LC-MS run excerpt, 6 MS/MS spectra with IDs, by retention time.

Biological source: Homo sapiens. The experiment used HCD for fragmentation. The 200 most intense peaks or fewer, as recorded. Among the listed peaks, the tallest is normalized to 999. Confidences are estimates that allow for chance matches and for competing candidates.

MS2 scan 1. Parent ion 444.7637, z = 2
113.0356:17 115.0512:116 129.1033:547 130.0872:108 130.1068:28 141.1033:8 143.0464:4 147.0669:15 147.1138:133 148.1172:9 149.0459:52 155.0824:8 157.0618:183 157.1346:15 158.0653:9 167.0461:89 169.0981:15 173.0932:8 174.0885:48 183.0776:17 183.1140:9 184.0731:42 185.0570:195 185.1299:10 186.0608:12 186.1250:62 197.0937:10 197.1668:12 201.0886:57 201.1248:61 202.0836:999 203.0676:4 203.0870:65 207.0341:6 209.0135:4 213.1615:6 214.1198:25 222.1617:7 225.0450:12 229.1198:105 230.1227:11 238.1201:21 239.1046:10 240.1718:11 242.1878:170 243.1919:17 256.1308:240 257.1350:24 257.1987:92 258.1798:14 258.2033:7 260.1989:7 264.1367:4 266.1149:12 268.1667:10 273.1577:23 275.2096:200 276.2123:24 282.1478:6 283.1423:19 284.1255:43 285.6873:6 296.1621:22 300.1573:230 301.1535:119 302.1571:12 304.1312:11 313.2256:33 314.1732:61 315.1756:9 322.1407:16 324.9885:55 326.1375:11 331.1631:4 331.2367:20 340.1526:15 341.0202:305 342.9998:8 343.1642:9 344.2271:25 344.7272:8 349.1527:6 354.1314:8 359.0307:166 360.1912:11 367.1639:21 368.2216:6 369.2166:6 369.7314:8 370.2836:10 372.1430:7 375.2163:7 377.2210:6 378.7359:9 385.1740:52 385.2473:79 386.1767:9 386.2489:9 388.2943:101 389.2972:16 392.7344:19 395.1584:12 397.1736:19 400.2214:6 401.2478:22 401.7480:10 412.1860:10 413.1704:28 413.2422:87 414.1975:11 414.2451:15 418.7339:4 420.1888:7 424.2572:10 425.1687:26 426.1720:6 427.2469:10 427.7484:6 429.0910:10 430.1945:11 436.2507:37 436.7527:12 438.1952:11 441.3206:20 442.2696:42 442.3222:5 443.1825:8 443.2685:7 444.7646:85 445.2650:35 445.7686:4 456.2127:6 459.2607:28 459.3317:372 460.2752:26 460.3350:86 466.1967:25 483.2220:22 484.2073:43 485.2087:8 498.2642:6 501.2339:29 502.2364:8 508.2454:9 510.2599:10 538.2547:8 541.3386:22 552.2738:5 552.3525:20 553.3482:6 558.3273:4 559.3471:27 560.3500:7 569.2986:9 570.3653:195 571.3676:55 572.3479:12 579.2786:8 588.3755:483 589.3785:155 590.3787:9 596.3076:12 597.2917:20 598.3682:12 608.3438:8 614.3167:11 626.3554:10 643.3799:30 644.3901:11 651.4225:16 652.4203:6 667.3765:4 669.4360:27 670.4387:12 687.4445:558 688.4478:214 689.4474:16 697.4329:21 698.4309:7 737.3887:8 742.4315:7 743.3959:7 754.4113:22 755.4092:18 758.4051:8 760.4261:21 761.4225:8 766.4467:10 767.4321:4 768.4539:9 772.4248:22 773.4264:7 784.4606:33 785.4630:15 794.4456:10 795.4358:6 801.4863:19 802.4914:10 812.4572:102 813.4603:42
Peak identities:
mz,ion
147.1138,y1 +K
275.2096,y2 +K
388.2943,y3 +L
459.3317,y4 +A
588.3755,y5 +E
687.4445,y6 +V
344.2271,y6++
801.4863,y7 +N
401.2478,y7++
202.0836,b2 +SN
301.1535,b3 +V
430.1945,b4 +E
501.2339,b5 +A
614.3167,b6 +L
129.1033,y1-H2O
130.0872,y1-NH3
257.1987,y2-H2O
258.1798,y2-NH3
370.2836,y3-H2O
441.3206,y4-H2O
570.3653,y5-H2O
285.6873,y5-H2O++
669.4360,y6-H2O
784.4606,y7-NH3
392.7344,y7-NH3++
184.0731,b2-H2O
185.0570,b2-NH3
283.1423,b3-H2O
284.1255,b3-NH3
412.1860,b4-H2O
413.1704,b4-NH3
483.2220,b5-H2O
484.2073,b5-NH3
596.3076,b6-H2O
597.2917,b6-NH3
174.0885,a2
273.1577,a3
436.2507,p-NH3++
444.7646,p++
157.1346,internal AL-CO
173.0932,internal EA-CO
183.0776,internal EA-H2O
185.1299,internal AL
186.1250,internal NV-CO
201.0886,internal EA
201.1248,internal VE-CO
214.1198,internal NV
229.1198,internal VE
242.1878,internal LK
282.1478,internal VEA-H2O
296.1621,internal EAL-H2O
300.1573,internal VEA
313.2256,internal ALK
314.1732,internal EAL
343.1642,internal NVE
413.2422,internal VEAL
442.2696,internal EALK
130.1068,y1-H2O M+1
148.1172,y1 M+1
186.0608,b2-NH3 M+1
203.0870,b2 M+1
230.1227,internal VE M+1
243.1919,internal LK M+1
258.2033,y2-H2O M+1
276.2123,y2 M+1
302.1571,b3 M+1
315.1756,internal EAL M+1
344.7272,y6++ M+1
389.2972,y3 M+1
401.7480,y7++ M+1
414.2451,internal VEAL M+1
436.7527,p-NH3++ M+1
442.3222,y4-H2O M+1
443.2685,internal EALK M+1
445.2650,p++ M+1
445.7686,p++ M+2
460.3350,y4 M+1
485.2087,b5-NH3 M+1
502.2364,b5 M+1
571.3676,y5-H2O M+1
589.3785,y5 M+1
590.3787,y5 M+2
670.4387,y6-H2O M+1
688.4478,y6 M+1
689.4474,y6 M+2
785.4630,y7-NH3 M+1
802.4914,y7 M+1
Hits:
1) SNVEALKK | 99%

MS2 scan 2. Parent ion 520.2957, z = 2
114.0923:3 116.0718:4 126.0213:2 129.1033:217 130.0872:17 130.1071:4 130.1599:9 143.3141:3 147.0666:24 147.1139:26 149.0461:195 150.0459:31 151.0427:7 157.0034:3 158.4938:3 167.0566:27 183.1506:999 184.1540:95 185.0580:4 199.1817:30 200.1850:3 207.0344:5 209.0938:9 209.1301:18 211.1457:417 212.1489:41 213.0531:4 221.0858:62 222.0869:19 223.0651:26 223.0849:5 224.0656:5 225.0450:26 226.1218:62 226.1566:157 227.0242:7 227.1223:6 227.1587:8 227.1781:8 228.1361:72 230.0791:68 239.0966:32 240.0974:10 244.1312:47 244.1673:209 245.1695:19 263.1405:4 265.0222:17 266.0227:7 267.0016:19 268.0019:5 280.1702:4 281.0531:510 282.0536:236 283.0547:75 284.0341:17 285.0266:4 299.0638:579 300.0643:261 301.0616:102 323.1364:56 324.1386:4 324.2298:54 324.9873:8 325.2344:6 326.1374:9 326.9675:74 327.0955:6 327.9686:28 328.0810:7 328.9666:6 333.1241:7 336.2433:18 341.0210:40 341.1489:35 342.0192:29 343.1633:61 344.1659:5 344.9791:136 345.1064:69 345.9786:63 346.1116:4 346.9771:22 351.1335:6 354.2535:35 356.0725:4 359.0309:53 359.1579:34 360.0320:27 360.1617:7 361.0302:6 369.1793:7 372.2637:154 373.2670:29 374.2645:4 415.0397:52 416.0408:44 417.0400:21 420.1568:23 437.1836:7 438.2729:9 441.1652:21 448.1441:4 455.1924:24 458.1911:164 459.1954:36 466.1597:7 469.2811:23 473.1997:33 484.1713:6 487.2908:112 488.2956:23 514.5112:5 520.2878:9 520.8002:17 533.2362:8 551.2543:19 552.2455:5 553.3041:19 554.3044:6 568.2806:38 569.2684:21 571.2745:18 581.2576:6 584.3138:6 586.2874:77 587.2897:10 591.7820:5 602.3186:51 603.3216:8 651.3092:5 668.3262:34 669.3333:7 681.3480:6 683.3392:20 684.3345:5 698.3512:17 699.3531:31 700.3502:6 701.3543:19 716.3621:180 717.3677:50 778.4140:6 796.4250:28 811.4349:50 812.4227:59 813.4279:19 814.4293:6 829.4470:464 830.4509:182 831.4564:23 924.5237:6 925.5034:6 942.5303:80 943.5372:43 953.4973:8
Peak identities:
mz,ion
147.1139,y1 +K
244.1673,y2 +P
372.2637,y3 +K
487.2908,y4 +D
602.3186,y5 +D
716.3621,y6 +N
829.4470,y7 +L
942.5303,y8 +I
211.1457,b2 +PI
324.2298,b3 +L
438.2729,b4 +N
553.3041,b5 +D
668.3262,b6 +D
796.4250,b7 +K
129.1033,y1-H2O
130.0872,y1-NH3
226.1566,y2-H2O
354.2535,y3-H2O
469.2811,y4-H2O
584.3138,y5-H2O
698.3512,y6-H2O
811.4349,y7-H2O
812.4227,y7-NH3
924.5237,y8-H2O
925.5034,y8-NH3
651.3092,b6-NH3
778.4140,b7-H2O
183.1506,a2
199.1817,internal IL-CO
227.1781,internal IL
228.1361,internal LN
230.0791,internal ND
244.1312,internal DK
343.1633,internal LND
345.1064,internal NDD
359.1579,internal DDK
458.1911,internal LNDD
473.1997,internal NDDK
130.1071,y1-H2O M+1
184.1540,a2 M+1
200.1850,internal IL-CO M+1
212.1489,b2 M+1
227.1587,y2-H2O M+1
245.1695,y2 M+1
325.2344,b3 M+1
344.1659,internal LND M+1
346.1116,internal NDD M+1
360.1617,internal DDK M+1
373.2670,y3 M+1
459.1954,internal LNDD M+1
488.2956,y4 M+1
554.3044,b5 M+1
603.3216,y5 M+1
669.3333,b6 M+1
717.3677,y6 M+1
813.4279,y7-NH3 M+1
814.4293,y7-NH3 M+2
830.4509,y7 M+1
831.4564,y7 M+2
943.5372,y8 M+1
Hits:
1) PILNDDKPK | 99%

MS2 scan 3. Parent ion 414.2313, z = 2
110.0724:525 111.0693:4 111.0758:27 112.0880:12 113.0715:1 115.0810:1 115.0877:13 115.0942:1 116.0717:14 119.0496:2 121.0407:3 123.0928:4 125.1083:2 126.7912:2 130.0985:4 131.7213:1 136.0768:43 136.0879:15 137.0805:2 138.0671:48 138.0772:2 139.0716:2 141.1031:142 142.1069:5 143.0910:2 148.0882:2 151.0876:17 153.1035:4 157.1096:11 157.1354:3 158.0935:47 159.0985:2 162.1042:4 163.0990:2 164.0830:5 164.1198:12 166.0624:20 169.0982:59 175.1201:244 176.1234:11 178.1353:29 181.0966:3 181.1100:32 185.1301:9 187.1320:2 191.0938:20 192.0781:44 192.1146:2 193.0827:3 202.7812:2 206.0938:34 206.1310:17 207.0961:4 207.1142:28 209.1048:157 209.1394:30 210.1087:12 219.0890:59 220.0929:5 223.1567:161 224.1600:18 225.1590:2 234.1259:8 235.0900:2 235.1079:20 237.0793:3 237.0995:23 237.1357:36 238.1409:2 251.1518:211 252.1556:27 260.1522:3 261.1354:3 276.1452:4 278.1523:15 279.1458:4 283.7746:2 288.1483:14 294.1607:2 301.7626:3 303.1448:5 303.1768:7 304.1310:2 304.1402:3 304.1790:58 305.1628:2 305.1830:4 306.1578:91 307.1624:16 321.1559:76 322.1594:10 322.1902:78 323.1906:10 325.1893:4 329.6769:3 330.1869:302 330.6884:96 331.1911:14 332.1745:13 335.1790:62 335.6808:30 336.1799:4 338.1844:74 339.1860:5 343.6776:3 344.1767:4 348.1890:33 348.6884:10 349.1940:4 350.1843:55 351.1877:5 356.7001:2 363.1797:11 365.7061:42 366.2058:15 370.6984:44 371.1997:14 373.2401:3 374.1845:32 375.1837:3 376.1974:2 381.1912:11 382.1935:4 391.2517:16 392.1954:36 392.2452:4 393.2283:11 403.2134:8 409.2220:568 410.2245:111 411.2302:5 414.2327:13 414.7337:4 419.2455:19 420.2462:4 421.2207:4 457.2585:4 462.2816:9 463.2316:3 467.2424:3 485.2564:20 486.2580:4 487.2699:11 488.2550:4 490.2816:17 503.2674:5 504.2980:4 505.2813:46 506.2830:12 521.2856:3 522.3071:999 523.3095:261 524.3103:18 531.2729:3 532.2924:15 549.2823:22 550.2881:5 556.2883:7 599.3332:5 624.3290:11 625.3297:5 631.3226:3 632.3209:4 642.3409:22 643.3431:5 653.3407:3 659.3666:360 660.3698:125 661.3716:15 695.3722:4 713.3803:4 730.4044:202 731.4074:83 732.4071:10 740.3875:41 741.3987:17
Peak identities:
mz,ion
175.1201,y1 +R
338.1844,y2 +Y
409.2220,y3 +A
522.3071,y4 +L
659.3666,y5 +H
330.1869,y5++
730.4044,y6 +A
365.7061,y6++
169.0982,b2 +PA
306.1578,b3 +H
419.2455,b4 +L
490.2816,b5 +A
653.3407,b6 +Y
157.1096,y1-H2O
158.0935,y1-NH3
321.1559,y2-NH3
392.1954,y3-NH3
504.2980,y4-H2O
505.2813,y4-NH3
642.3409,y5-NH3
713.3803,y6-NH3
151.0876,b2-H2O
288.1483,b3-H2O
141.1031,a2
414.2327,p++
157.1354,internal LA-CO
181.1100,internal AH-CO
185.1301,internal LA
207.1142,internal AY-CO
209.1048,internal AH
223.1567,internal HL-CO
235.1079,internal AY
251.1518,internal HL
322.1902,internal AHL
393.2283,internal AHLA
485.2564,internal HLAY
110.0724,imm(H)
112.0880,imm(R-NH3)
136.0768,imm(Y)
111.0758,imm(H) M+1
137.0805,imm(Y) M+1
142.1069,a2 M+1
159.0985,y1-NH3 M+1
176.1234,y1 M+1
210.1087,internal AH M+1
224.1600,internal HL-CO M+1
252.1556,internal HL M+1
307.1624,b3 M+1
322.1594,y2-NH3 M+1
323.1906,internal AHL M+1
330.6884,y5++ M+1
331.1911,y5++ M+2
339.1860,y2 M+1
366.2058,y6++ M+1
410.2245,y3 M+1
411.2302,y3 M+2
414.7337,p++ M+1
420.2462,b4 M+1
486.2580,internal HLAY M+1
506.2830,y4-NH3 M+1
523.3095,y4 M+1
524.3103,y4 M+2
643.3431,y5-NH3 M+1
660.3698,y5 M+1
661.3716,y5 M+2
731.4074,y6 M+1
732.4071,y6 M+2
Hits:
1) PAHLAYR | 99%

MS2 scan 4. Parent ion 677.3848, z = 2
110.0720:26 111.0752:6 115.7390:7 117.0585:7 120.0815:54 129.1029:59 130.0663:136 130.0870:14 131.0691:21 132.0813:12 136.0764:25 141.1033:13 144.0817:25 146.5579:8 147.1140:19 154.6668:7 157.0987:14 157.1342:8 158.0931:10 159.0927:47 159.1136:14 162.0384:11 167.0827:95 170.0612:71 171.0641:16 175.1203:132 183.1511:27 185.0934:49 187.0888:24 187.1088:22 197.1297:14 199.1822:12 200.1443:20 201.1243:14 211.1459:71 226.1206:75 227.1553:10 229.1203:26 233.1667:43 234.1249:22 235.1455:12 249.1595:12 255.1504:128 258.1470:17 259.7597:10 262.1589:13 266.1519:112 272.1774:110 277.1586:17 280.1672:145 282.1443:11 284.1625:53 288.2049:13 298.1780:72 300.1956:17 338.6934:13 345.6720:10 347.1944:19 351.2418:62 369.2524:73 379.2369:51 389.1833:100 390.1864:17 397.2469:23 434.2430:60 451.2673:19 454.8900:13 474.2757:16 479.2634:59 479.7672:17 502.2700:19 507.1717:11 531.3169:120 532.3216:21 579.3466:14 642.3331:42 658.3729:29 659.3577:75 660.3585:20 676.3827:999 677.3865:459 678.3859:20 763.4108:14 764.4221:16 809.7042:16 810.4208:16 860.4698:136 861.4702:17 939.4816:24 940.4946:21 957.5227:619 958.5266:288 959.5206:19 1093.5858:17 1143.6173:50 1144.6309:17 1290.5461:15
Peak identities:
mz,ion
175.1203,y1 +R
288.2049,y2 +I
451.2673,y3 +Y
763.4108,y6 +SPQ
860.4698,y7 +P
957.5227,y8 +P
479.2634,y8++
1143.6173,y10 +SV
211.1459,b2 +LP
298.1780,b3 +S
397.2469,b4 +V
158.0931,y1-NH3
434.2430,y3-NH3
659.3577,y5-NH3
280.1672,b3-H2O
379.2369,b4-H2O
183.1511,a2
369.2524,a4
677.3865,p++
157.0987,internal PS-CO
159.1136,internal SV-CO
167.0827,internal PS-H2O
185.0934,internal PS
187.1088,internal SV
197.1297,internal VP
226.1206,internal PQ
249.1595,internal YI-CO
266.1519,internal PSV-H2O
277.1586,internal YI
282.1443,internal PPS
284.1625,internal PSV
389.1833,internal PQY
502.2700,internal PQYI
136.0764,imm(Y)
390.1864,internal PQY M+1
479.7672,y8++ M+1
660.3585,y5-NH3 M+1
861.4702,y7 M+1
958.5266,y8 M+1
Hits:
1) LPSVPPSPQYIR | 99%

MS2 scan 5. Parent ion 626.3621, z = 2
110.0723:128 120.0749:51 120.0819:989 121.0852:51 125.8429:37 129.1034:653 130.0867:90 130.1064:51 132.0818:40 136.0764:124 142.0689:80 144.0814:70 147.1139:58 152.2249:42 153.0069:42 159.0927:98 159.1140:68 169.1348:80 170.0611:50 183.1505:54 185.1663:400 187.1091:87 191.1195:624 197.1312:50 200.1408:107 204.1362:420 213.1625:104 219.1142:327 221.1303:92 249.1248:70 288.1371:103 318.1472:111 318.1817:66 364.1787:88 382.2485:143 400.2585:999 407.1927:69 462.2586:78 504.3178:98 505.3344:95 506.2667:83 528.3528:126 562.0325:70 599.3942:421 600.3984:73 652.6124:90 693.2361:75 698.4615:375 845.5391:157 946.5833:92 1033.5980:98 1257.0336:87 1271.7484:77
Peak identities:
mz,ion
147.1139,y1 +K
204.1362,y2 +G
400.2585,y4 +PV
528.3528,y5 +K
599.3942,y6 +A
698.4615,y7 +V
845.5391,y8 +F
946.5833,y9 +T
1033.5980,y10 +S
219.1142,b2 +AF
407.1927,b4 +ST
129.1034,y1-H2O
130.0867,y1-NH3
187.1091,y2-NH3
382.2485,y4-H2O
288.1371,b3-H2O
191.1195,a2
169.1348,internal PV-CO
197.1312,internal PV
200.1408,internal AK
221.1303,internal TF-CO
249.1248,internal TF
318.1817,internal FVA
120.0819,imm(F)
121.0852,imm(F) M+1
130.1064,y1-H2O M+1
600.3984,y6 M+1
Hits:
1) AFSTFVAKPVGK | 99%

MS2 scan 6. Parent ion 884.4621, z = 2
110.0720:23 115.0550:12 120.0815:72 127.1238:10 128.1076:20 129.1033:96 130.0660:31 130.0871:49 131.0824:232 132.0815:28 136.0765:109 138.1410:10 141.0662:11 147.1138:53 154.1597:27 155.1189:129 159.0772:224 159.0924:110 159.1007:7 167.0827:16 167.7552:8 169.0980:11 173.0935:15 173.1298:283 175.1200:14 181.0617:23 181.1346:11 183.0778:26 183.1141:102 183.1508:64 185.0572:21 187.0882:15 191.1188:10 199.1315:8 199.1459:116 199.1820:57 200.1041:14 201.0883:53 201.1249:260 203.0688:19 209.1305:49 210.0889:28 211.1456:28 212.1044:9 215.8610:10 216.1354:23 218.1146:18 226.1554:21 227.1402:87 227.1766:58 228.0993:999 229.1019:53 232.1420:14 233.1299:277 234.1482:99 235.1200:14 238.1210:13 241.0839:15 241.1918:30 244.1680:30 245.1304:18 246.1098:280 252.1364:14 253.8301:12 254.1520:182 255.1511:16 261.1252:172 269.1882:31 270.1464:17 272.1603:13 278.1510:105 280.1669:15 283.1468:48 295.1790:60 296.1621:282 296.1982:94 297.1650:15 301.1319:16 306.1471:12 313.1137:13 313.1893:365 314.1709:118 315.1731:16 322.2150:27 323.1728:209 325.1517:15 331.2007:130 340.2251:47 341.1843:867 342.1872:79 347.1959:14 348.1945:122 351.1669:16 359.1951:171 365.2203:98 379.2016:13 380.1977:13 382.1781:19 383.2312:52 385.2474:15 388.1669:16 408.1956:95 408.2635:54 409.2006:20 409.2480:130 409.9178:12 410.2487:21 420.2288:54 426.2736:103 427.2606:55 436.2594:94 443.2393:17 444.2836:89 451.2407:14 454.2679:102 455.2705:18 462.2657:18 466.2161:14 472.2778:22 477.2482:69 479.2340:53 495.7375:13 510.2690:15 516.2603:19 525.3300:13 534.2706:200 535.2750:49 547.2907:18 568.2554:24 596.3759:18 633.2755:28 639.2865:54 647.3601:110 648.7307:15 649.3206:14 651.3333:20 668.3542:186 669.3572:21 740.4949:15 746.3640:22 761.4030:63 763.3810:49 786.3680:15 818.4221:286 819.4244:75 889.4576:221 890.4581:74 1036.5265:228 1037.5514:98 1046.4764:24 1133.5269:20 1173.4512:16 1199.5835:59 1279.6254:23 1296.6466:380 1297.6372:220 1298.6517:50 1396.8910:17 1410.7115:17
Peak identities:
mz,ion
147.1138,y1 +K
234.1482,y2 +S
420.2288,y3 +W
477.2482,y4 +G
534.2706,y5 +G
647.3601,y6 +L
761.4030,y7 +N
818.4221,y8 +G
889.4576,y9 +A
1036.5265,y10 +F
1199.5835,y11 +Y
1296.6466,y12 +P
159.0772,b2 +SA
246.1098,b3 +S
359.1951,b4 +I
472.2778,b5 +L
129.1033,y1-H2O
130.0871,y1-NH3
216.1354,y2-H2O
516.2603,y5-H2O
1279.6254,y12-NH3
141.0662,b2-H2O
228.0993,b3-H2O
341.1843,b4-H2O
454.2679,b5-H2O
131.0824,a2
218.1146,a3
331.2007,a4
444.2836,a5
173.1298,internal SI-CO
183.1141,internal SI-H2O
183.1508,internal LP-CO
199.1820,internal IL-CO
201.1249,internal SI
211.1456,internal LP
227.1766,internal IL
233.1299,internal PY-CO
254.1520,internal ASI-H2O
261.1252,internal PY
272.1603,internal ASI
301.1319,internal GGW
382.1781,internal YFA
385.2474,internal ASIL
388.1669,internal GGWS
408.1956,internal PYF
479.2340,internal PYFA
120.0815,imm(F)
136.0765,imm(Y)
159.0924,imm(W)
229.1019,b3-H2O M+1
342.1872,b4-H2O M+1
409.2006,internal PYF M+1
455.2705,b5-H2O M+1
535.2750,y5 M+1
819.4244,y8 M+1
890.4581,y9 M+1
Hits:
1) SASILPYFAGNLGGWSK | 99%